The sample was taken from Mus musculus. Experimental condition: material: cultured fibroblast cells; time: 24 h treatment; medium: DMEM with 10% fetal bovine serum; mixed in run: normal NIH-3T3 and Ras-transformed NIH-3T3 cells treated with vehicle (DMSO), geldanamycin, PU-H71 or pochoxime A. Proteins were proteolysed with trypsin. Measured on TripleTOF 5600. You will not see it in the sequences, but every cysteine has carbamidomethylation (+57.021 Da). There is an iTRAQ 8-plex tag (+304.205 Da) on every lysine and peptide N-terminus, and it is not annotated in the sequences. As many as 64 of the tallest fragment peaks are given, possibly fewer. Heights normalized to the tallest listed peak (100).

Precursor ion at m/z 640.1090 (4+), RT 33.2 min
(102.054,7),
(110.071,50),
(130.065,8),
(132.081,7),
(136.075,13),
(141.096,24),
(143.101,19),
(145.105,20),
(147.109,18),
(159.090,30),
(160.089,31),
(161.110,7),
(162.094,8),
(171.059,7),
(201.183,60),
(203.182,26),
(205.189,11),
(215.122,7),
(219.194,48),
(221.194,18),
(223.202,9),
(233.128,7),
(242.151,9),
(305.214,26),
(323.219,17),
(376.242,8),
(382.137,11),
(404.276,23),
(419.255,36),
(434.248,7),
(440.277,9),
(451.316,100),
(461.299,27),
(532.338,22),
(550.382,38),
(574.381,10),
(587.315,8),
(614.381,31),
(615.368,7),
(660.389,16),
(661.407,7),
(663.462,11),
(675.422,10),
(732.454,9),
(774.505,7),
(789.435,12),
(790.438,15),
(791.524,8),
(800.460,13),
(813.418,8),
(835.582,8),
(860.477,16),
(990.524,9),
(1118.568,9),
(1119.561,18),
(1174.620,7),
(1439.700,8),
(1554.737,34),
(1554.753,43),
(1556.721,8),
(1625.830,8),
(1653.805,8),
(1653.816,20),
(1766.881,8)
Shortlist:
#1 VGLTHTMEHEDVIQIVK (prob. 99%)
Modified residues: only the fixed ones
Elemental formula: C99[13C]14H189N29[15N]2O33S
Calculated mass: 2556.4195 Da
Precursor mass error: -4.9 ppm
Share of listed intensity explained: 34%
Cleavages seen: 12 of 16
Organism: Mus musculus
Precursor neutral mass: 2556.407 Da
Stretches of unproven order: H5-E8, H9-E10
Peak assignments:
(102.054,7) "imm. E",
(110.071,50) "imm. H",
(130.065,8) "unassigned",
(132.081,7) "unassigned",
(136.075,13) "unassigned",
(141.096,24) "unassigned",
(143.101,19) "unassigned",
(145.105,20) "unassigned",
(147.109,18) "unassigned",
(159.090,30) "unassigned",
(160.089,31) "unassigned",
(161.110,7) "unassigned",
(162.094,8) "unassigned",
(171.059,7) "unassigned",
(201.183,60) "unassigned",
(203.182,26) "unassigned",
(205.189,11) "unassigned",
(215.122,7) "unassigned",
(219.194,48) "unassigned",
(221.194,18) "unassigned",
(223.202,9) "unassigned",
(233.128,7) "unassigned",
(242.151,9) "unassigned",
(305.214,26) "unassigned",
(323.219,17) "unassigned",
(376.242,8) "unassigned",
(382.137,11) "unassigned",
(404.276,23) "b1",
(419.255,36) "unassigned",
(434.248,7) "unassigned",
(440.277,9) "unassigned",
(451.316,100) "y1",
(461.299,27) "b2",
(532.338,22) "unassigned",
(550.382,38) "y2",
(574.381,10) "b3",
(587.315,8) "b8^2+",
(614.381,31) "unassigned",
(615.368,7) "y8-18^2+",
(660.389,16) "unassigned",
(661.407,7) "unassigned",
(663.462,11) "y3",
(675.422,10) "b4",
(732.454,9) "unassigned",
(774.505,7) "y4-17",
(789.435,12) "unassigned",
(790.438,15) "unassigned",
(791.524,8) "y4",
(800.460,13) "unassigned",
(813.418,8) "unassigned",
(835.582,8) "unassigned",
(860.477,16) "unassigned",
(990.524,9) "unassigned",
(1118.568,9) "unassigned",
(1119.561,18) "unassigned",
(1174.620,7) "unassigned",
(1439.700,8) "b10",
(1554.737,34) "unassigned",
(1554.753,43) "b11",
(1556.721,8) "unassigned",
(1625.830,8) "unassigned",
(1653.805,8) "unassigned",
(1653.816,20) "b12",
(1766.881,8) "b13"